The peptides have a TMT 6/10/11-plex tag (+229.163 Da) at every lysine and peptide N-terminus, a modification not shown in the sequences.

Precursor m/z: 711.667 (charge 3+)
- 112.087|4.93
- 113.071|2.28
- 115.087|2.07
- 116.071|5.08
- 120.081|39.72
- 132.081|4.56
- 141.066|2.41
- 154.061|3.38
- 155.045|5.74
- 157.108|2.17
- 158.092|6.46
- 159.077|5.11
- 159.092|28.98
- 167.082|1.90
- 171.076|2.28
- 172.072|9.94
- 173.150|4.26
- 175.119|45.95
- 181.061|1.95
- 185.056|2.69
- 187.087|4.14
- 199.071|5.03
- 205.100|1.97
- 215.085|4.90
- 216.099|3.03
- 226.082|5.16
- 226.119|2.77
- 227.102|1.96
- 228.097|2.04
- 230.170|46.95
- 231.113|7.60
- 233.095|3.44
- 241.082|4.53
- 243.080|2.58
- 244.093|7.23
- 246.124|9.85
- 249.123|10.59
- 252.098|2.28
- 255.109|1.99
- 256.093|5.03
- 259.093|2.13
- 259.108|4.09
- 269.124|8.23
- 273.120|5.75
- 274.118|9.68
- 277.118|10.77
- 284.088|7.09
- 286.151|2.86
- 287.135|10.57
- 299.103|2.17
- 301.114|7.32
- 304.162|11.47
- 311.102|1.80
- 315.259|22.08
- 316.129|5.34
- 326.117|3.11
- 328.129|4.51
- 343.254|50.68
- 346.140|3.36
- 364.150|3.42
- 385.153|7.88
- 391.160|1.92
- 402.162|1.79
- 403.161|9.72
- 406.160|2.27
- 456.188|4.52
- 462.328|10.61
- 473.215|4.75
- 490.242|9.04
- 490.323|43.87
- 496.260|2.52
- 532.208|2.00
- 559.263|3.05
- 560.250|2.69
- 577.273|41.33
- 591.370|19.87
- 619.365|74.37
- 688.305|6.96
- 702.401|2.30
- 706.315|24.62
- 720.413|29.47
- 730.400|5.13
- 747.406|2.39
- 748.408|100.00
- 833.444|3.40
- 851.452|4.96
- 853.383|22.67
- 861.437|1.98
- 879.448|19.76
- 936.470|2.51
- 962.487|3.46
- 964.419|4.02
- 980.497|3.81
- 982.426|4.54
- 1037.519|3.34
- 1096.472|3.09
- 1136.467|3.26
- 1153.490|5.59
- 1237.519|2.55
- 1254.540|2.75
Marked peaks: imm(R-NH3) (112.087), imm(F) (120.081), internal TG-H2O (141.066), y1-H2O (157.108), y1-NH3 (158.092), internal TG (159.077), imm(W) (159.092), internal GN (172.072), y1 (175.119), internal MT-CO (205.100), internal MT-H2O (215.085), internal NE-CO (216.099), internal NE-H2O (226.082), cleaved tag (230.170), internal MT (233.095), internal EE-H2O (241.082), internal NE (244.093), internal SW-CO (246.124), internal FE-CO (249.123), internal TGN-H2O (255.109), internal EE (259.093), internal FE-H2O (259.108), internal TGN (273.120), internal SW (274.118), internal FE (277.118), y2-H2O (286.151), y2-NH3 (287.135), internal GNE (301.114), y2 (304.162), a1 (315.259), internal WE (316.129), b1 (343.254), internal FES-H2O (346.140), internal FES (364.150), internal ESW-H2O (385.153), internal NEF (391.160), internal TGNE (402.162), internal ESW (403.161), internal FEE (406.160), a2 (462.328), y3-NH3 (473.215), y3 (490.242), b2 (490.323), y4-H2O (559.263), y4-NH3 (560.250), y4 (577.273), a3 (591.370), b3 (619.365), y5-H2O (688.305), y5 (706.315), a4 (720.413), b4-H2O (730.400), b4 (748.408), a5 (851.452), y6 (853.383), b5-H2O (861.437), b5 (879.448), b6-H2O (962.487), y7-H2O (964.419), b6 (980.497), y7 (982.426), b7 (1037.519), y8 (1096.472), y9-NH3 (1136.467), y9 (1153.490), y10-NH3 (1237.519), y10 (1254.540)
Top candidate: LFEEMTGNEFESWER
Chance of being right: 99%
Alternatives: none
Chemical formula: C92[13C]4H138N21[15N]O31S; Calculated mass: 2131.9724 Da; From protein: Poly [ADP-ribose] polymerase (KIW84_074439, A0A9D4VTX5); Measured neutral mass: 2131.979 Da; Order taken from the database: none

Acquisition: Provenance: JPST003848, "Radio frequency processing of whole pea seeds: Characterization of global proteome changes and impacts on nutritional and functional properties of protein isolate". This one is from Lathyrus oleraceus subsp. oleraceus. Conditions of this sample: material: seed protein isolate. Protease for the digest: trypsin. Instrument = Q Exactive; fragmentation = HCD.